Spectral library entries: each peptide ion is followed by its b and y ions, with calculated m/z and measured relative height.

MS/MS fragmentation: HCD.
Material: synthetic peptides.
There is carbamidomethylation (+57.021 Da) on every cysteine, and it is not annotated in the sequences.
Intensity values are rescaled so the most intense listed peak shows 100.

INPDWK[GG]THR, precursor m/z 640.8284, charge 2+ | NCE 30
175.119	6	y1
228.134	12	b2
312.178	4	y2
413.226	6	y3
421.225	4	y5++
478.738	5	y6++
527.265	100	y7++
584.286	18	y8++
655.363	7	y4
841.443	14	y5
956.470	7	y6
1053.522	44	y7

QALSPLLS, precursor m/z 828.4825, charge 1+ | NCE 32
200.103	29	b2
219.134	18	y2
313.187	53	b3
332.218	4	y3
400.219	31	b4
429.271	100	y4
497.272	9	b5
516.303	21	y5
610.356	20	b6
723.440	11	b7

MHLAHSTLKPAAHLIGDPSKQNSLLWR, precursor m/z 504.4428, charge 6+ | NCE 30
175.119	15	y1
237.645	4	y3++
269.107	26	b2
295.647	4	b5++
339.163	2	b6++
361.198	50	y2
382.191	8	b3
389.687	2	b7++
410.231	4	y10+++
453.228	3	b4
465.915	18	b13+++
474.282	100	y3
503.610	16	b14+++
510.276	7	b9++
522.801	2	y8++
541.305	5	b15+++
560.312	2	b16+++
566.317	4	y9++
587.366	15	y4
590.287	3	b5
594.321	2	b11++
598.654	27	b17+++
614.844	13	y10++
631.005	2	b18+++
660.016	6	b19+++
672.357	1	y11++
674.398	3	y5
698.369	13	b13++
700.868	6	y12++
754.911	5	b14++
757.410	2	y13++
788.441	4	y6
811.453	2	b15++
891.451	4	b8
897.478	10	b17++
916.500	5	y7
989.520	2	b19++

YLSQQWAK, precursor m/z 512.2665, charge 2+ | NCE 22
147.113	5	y1
218.150	4	y2
277.155	44	b2
364.187	3	b3
374.193	4	y6++
404.229	4	y3
430.735	3	y7++
532.288	5	y4
660.346	6	y5
747.378	100	y6
860.462	8	y7
877.420	2	b7

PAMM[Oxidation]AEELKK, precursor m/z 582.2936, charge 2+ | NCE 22
147.113	78	y1
169.097	83	b2
275.208	24	y2
300.138	30	b3
388.292	39	y3
447.173	35	b4
498.249	100	y8++
509.241	9	b9++
517.334	26	y4
533.767	78	y9++
646.377	17	y5
647.253	41	b6
717.414	37	y6
776.295	41	b7
864.450	35	y7
889.379	65	b8
995.490	91	y8
1017.474	72	b9
1066.527	30	y9